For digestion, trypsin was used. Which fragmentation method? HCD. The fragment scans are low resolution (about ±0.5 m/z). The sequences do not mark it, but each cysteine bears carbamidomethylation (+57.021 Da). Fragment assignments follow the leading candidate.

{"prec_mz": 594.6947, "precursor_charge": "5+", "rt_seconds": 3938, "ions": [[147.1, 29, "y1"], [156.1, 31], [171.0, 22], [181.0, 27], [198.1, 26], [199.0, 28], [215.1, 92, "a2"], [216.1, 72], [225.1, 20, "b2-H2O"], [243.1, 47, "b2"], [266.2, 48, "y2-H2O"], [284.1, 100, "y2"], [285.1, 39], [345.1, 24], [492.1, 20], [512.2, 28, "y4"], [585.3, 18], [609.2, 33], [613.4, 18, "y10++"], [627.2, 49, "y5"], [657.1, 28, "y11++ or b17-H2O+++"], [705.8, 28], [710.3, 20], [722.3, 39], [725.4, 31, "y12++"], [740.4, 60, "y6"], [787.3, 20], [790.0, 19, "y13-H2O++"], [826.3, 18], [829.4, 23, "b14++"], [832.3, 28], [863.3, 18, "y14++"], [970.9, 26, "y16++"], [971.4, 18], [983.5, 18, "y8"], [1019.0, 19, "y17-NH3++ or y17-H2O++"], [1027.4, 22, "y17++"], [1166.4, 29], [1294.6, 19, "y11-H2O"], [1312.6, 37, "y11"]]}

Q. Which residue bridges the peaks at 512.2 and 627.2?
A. The peaks are 115.0 apart, matching aspartate (D) with residue mass 115.0.

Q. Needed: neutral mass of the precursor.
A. 2968.437 Da, obtained as 5 × (m/z − 1.00728).

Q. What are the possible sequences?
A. IESQENSKLSQEFHSLEDKLDLDHK
Probability correct: 0.99

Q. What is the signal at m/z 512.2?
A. m/z 512.2 = y4; the last 4 residues (LDHK), charge 1+.

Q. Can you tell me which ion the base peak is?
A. For m/z 284.1, the assignment is y2: the last 2 residues (HK), charge 1+.

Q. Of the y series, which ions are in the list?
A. y1, y2, y4, y5, y6, y8, y10, y11, y12, y14, y16 and y17.